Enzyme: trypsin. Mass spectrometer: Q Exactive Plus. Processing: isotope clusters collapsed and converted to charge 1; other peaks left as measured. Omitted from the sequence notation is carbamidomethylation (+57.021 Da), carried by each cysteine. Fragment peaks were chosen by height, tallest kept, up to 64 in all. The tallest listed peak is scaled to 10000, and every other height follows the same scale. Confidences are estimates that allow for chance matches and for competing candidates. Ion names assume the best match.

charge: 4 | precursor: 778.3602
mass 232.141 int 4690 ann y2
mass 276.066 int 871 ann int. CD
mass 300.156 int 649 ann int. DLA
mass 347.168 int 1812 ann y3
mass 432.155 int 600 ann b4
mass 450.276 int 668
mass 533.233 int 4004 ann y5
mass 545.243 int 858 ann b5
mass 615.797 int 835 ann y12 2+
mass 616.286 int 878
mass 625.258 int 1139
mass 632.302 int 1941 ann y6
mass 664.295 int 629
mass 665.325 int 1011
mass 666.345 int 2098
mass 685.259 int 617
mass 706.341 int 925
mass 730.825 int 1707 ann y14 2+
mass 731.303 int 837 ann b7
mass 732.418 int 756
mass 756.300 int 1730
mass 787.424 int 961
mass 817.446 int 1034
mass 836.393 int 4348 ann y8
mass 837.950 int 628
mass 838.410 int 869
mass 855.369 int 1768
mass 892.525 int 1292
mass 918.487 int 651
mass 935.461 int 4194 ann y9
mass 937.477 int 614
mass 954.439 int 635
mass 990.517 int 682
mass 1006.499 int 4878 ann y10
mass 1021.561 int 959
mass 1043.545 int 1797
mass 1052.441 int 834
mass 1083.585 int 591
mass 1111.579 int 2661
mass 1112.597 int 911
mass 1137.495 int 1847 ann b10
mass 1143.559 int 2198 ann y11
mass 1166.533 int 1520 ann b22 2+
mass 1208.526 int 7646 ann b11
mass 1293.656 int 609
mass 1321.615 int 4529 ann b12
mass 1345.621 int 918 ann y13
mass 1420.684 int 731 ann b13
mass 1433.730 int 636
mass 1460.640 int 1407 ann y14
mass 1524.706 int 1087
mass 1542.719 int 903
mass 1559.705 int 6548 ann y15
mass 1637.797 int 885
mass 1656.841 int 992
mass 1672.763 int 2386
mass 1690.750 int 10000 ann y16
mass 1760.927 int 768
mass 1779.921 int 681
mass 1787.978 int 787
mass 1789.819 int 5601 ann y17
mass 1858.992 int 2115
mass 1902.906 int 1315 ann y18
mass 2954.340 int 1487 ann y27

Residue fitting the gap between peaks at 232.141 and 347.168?
The gap equals 115.027 and corresponds to asparagine (N) with deamidation, which has a residue mass of 115.027.

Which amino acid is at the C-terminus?
R, that is, arginine.

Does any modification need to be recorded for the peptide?
Yep: deamidation on N27.

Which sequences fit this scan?
* GVCDLADKYDALVMVDDSHAVGFVGEN[Deamidated]GR | 99%

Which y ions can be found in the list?
y2, y3, y5, y6, y8, y9, y10, y11, y12, y13, y14, y15, y16, y17, y18 and y27.

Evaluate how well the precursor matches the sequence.
Calculated m/z: 778.3603; error: -0.1 ppm.